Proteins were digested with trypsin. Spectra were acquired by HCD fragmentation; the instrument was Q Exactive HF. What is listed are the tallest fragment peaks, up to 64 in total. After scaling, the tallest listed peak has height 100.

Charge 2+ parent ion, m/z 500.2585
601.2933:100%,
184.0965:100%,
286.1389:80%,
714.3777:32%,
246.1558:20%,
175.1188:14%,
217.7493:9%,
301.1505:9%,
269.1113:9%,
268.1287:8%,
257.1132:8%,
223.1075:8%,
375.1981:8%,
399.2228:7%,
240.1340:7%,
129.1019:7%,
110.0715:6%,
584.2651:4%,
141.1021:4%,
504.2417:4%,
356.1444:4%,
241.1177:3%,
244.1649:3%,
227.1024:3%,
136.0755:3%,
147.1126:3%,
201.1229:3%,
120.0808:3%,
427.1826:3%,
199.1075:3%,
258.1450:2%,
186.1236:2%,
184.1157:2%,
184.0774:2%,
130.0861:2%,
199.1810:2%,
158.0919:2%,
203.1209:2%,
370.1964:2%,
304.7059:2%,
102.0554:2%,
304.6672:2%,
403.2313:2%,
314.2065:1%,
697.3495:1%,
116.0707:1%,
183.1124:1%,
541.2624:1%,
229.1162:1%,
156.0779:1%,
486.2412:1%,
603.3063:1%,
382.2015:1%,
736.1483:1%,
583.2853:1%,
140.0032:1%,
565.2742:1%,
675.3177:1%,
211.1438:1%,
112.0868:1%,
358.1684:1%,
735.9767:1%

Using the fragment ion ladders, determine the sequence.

Precursor: m/z 500.2585; charge: 2+; neutral mass: 998.502 Da.

y series (read from the C-terminus; start 19.018, water plus a proton):
y1 175.1188: +156.1010 = R
y2 246.1558: +71.0370 = A
y3 375.1981: +129.0423 = E
y4 504.2417: +129.0436 = E
y5 601.2933: +97.0516 = P
y6 714.3777: +113.0844 = L/I
MH+ - last y ion: 285.13 = a gap that fits E + R, or V + W (order open)

b fragments, read from the N-terminus, starting with one proton (1.007):
b2 286.1389: +285.1316 = a gap that fits E + R, or V + W (order open)
b3 399.2228: +113.0839 = L/I

Combined: [gap 285.1316]LPEEAR. These steps give only the mass of each gap. Each L may be isoleucine.

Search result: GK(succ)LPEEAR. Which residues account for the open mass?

GK(succ) accounts for the 285.1316 gap (calc. 285.132).
Its calculated mass is 998.503 Da, and the precursor gives 998.502.

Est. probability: 99%
Identified fragments:
| m/z | ion |
|---|---|
| 601.2933 | y5 |
| 286.1389 | b2 |
| 714.3777 | y6 |
| 246.1558 | y2 |
| 175.1188 | y1 |
| 301.1505 | y5(2+) |
| 269.1113 | b2-NH3 |
| 268.1287 | b2-H2O |
| 375.1981 | y3 |
| 399.2228 | b3 |
| 584.2651 | y5-NH3 |
| 504.2417 | y4 |
| 356.1444 | int PEE |
| 227.1024 | int PE |
| 427.1826 | int PEEA |
| 199.1075 | int PE-CO |
| 258.1450 | a2 |
| 158.0919 | y1-NH3 |
| 102.0554 | immonium E |
| 697.3495 | y6-NH3 |
| 583.2853 | y5-H2O |
| 211.1438 | int LP |
| 112.0868 | immonium R-NH3 |
| 358.1684 | y3-NH3 |